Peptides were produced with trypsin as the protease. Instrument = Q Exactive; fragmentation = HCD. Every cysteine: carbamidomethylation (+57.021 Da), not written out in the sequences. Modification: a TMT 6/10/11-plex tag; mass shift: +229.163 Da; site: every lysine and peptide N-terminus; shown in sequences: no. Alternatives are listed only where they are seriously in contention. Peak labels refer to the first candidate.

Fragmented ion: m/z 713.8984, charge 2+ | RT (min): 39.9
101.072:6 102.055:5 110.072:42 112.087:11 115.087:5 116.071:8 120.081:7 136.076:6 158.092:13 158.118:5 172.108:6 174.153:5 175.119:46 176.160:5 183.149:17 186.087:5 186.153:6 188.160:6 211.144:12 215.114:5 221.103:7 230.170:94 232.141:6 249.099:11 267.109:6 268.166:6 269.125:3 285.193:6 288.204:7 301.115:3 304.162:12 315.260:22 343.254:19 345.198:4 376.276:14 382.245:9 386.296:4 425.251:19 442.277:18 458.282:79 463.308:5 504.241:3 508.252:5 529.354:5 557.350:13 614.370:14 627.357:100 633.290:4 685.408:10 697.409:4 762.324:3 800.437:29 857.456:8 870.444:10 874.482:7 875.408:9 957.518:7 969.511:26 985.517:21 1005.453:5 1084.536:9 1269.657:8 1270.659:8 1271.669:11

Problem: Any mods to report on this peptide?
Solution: Modifications to report: none.

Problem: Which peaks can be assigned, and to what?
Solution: y1 +R (175.119) | y2 +G (232.141) | y4 +PL (442.277) | y6 +GQ (627.357) | y9 +GAD (870.444) | y10 +V (969.511) | y11 +D (1084.536) | b1 +L (343.254) | b2 +D (458.282) | b3 +V (557.350) | b4 +G (614.370) | b5 +A (685.408) | b6 +D (800.437) | b7 +G (857.456) | b8 +Q (985.517) | y1-17 (158.092) | y2-17 (215.114) | y4-17 (425.251) | a1 (315.260) | a3 (529.354) | a8 (957.518) | int PL-28 (183.149) | int GQ (186.087) | int PL (211.144) | int PLG (268.166) | int DGQ (301.115) | immonium Q (101.072) | immonium R-17 (112.087) | whole tag (230.170)

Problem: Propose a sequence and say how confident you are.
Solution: LDVGADGQPLGR [99%]

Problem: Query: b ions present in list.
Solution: b1, b2, b3, b4, b5, b6, b7 and b8.

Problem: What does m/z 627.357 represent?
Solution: Ion y6 is the peak at m/z 627.357: the last 6 residues (GQPLGR), charge 1+.

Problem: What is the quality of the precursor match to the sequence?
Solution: We calculate m/z 713.8962, so the error is +3.1 ppm.